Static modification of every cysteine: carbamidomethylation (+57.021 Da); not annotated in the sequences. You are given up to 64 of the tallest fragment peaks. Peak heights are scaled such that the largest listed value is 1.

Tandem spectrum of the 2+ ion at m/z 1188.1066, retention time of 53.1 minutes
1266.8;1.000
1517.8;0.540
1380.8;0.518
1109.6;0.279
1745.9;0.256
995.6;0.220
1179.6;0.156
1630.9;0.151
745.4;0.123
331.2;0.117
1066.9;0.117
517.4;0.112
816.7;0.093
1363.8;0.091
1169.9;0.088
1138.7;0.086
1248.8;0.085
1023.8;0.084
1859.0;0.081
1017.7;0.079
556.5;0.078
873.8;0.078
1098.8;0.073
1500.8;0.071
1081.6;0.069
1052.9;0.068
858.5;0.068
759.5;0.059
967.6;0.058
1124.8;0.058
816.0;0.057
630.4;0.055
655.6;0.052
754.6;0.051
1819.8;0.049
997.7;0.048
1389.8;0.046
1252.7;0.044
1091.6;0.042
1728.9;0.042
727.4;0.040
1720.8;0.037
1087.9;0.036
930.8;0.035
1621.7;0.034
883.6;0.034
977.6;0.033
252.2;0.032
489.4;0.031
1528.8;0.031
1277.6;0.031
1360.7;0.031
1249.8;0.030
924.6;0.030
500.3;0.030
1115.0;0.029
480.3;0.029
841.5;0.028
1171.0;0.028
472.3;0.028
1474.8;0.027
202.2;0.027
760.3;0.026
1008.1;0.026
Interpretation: SNEWIDIHNPATNEVVGRVPK
Confidence in the match: secure, 99%
Monoisotopic mass: 2374.2030 Da; Error: -1.8 ppm; Share of listed intensity explained: 83%; Bonds covered: 16 of 20; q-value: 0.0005; Neutral mass: 2374.199 Da
Matched peaks: [(556.5, "y5"), (655.6, "y6 +V"), (754.6, "y7 +V"), (883.6, "y8 +E"), (997.7, "y9 +N"), (1098.8, "y10 +T"), (1169.9, "y11 +A"), (1266.8, "y12 +P"), (1380.8, "y13 +N"), (1517.8, "y14 +H"), (759.5, "y14(2+)"), (1630.9, "y15 +I"), (816.0, "y15(2+)"), (1745.9, "y16 +D"), (873.8, "y16(2+)"), (1087.9, "y19(2+) +EWI"), (202.2, "b2 +SN"), (331.2, "b3 +E"), (517.4, "b4 +W"), (630.4, "b5 +I"), (745.4, "b6 +D"), (858.5, "b7 +I"), (995.6, "b8 +H"), (1109.6, "b9 +N"), (1277.6, "b11 +PA"), (1621.7, "b14 +TNE"), (1720.8, "b15 +V"), (1819.8, "b16 +V"), (1066.9, "b19(2+) +GRV"), (1248.8, "y12-H2O"), (1363.8, "y13-NH3"), (1500.8, "y14-NH3"), (1728.9, "y16-NH3"), (500.3, "b4-NH3"), (727.4, "b6-H2O"), (841.5, "b7-NH3"), (977.6, "b8-H2O"), (1091.6, "b9-H2O"), (1360.7, "b12-H2O"), (1474.8, "b13-H2O"), (489.4, "a4"), (967.6, "a8"), (1859.0, "y17 or b17-H2O"), (1171.0, "y11 M+1")]

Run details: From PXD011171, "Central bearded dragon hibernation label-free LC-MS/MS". This one is from Pogona vitticeps. Digestion protease: trypsin. Instrument used: Orbitrap Fusion Lumos. The fragment scans are low resolution (about ±0.5 m/z).